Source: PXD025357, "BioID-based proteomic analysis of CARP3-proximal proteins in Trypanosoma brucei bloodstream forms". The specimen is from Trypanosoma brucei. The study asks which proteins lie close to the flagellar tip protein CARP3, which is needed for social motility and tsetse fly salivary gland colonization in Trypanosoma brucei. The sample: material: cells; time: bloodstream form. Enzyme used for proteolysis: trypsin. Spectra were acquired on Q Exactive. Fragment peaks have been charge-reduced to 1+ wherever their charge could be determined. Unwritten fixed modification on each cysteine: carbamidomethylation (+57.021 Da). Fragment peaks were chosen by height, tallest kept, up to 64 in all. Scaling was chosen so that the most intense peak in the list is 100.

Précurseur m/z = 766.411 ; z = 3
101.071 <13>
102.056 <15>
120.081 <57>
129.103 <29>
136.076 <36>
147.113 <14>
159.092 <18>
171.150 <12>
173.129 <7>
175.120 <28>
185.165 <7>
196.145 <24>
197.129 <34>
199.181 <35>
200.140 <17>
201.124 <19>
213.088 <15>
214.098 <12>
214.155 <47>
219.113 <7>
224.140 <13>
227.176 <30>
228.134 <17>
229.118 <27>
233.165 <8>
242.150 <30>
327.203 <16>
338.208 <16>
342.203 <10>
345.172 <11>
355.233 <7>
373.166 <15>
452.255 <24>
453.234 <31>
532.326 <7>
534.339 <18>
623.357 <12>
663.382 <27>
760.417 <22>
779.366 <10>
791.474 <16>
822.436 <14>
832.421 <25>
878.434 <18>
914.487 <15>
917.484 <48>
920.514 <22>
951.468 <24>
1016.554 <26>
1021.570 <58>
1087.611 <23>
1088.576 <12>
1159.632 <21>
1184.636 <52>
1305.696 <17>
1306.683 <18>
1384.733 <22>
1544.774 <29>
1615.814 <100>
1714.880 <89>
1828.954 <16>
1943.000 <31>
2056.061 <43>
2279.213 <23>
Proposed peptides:
#1 QLLDIVACSLYTEKEVFIR (prob. 99%)
Monoisotopic mass: 2296.2137 Da
Protein match: Heat shock protein, mitochondrial, putative (Tb11.02.0250, Q386P5)
Residues: 125-143
Organism: Trypanosoma brucei
Precursor neutral mass: 2296.211 Da
Order not shown by the fragments: Q1-L2, S9-L10, V16-I18
Fragment annotation: y(1) (175.120); y(4) (534.339); y(5) (663.382); y(6) (791.474); y(7) (920.514); y(8) (1021.570); y(9) (1184.636); y(11) (1384.733); y(12) (1544.774); y(13) (1615.814); y(14) (1714.880); y(15)^2+ (914.487); y(16) (1943.000); y(17) (2056.061); b(2) (242.150); b(3) (355.233); b(2)-18 (224.140); b(3)-17 (338.208); b(4)-18 (452.255); b(4)-17 (453.234); a(1) (101.071); a(2) (214.155); p-18^3+ (760.417); internal-SL-28 (173.129); internal-LL-28 (199.181); internal-SL (201.124); internal-LL (227.176); internal-LD (229.118); internal-LLD (342.203); imm E (102.056); imm F (120.081); imm Y (136.076)